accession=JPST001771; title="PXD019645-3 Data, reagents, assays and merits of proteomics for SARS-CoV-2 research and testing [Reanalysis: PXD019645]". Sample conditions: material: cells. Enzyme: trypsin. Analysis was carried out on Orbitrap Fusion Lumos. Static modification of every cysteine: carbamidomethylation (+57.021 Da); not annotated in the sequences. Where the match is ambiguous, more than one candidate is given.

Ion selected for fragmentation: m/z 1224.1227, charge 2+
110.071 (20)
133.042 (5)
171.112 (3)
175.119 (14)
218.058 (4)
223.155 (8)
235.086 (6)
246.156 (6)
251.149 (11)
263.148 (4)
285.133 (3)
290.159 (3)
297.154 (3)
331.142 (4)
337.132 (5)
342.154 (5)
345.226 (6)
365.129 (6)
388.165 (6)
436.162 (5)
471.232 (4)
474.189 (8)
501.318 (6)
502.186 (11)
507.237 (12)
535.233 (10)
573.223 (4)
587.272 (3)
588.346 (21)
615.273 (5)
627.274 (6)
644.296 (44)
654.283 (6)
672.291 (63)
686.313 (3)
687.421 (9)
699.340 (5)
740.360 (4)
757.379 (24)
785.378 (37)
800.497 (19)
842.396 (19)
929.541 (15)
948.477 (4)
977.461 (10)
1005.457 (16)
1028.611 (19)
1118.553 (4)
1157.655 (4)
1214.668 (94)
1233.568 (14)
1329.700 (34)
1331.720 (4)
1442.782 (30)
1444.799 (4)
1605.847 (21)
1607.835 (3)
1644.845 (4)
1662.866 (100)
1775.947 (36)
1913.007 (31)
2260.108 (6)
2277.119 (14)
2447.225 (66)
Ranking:
* AVCGFHLGYLDGEVELVSGVVAR [99%]
PTMs: only the fixed ones
Precursor error: -0.3 ppm
Bond coverage: 20 of 22
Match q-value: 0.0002
Neutral mass: 2446.231 Da
Fragment assignments:
- 175.119: y1+ +R
- 246.156: y2+ +A
- 345.226: y3+ +V
- 501.318: y5+ +GV
- 588.346: y6+ +S
- 687.421: y7+ +V
- 800.497: y8+ +L
- 929.541: y9+ +E
- 1028.611: y10+ +V
- 1157.655: y11+ +E
- 1214.668: y12+ +G
- 1329.700: y13+ +D
- 1442.782: y14+ +L
- 1605.847: y15+ +Y
- 1662.866: y16+ +G
- 1775.947: y17+ +L
- 1913.007: y18+ +H
- 2277.119: y21+ +CGF
- 171.112: b2+ +AV
- 331.142: b3+ +C
- 388.165: b4+ +G
- 535.233: b5+ +F
- 672.291: b6+ +H
- 785.378: b7+ +L
- 842.396: b8+ +G
- 1005.457: b9+ +Y
- 1118.553: b10+ +L
- 1233.568: b11+ +D
- 1644.845: y16-H2O+
- 2260.108: y21-NH3+
- 654.283: b6-H2O+
- 507.237: a5+
- 644.296: a6+
- 757.379: a7+
- 977.461: a9+
- 2447.225: parent+
- 218.058: int CG
- 223.155: int HL-CO
- 251.149: int HL
- 285.133: int FH
- 342.154: int GFH
- 365.129: int CGF
- 471.232: int HLGY
- 502.186: int CGFH
- 110.071: imm. H
- 133.042: imm. C(cam)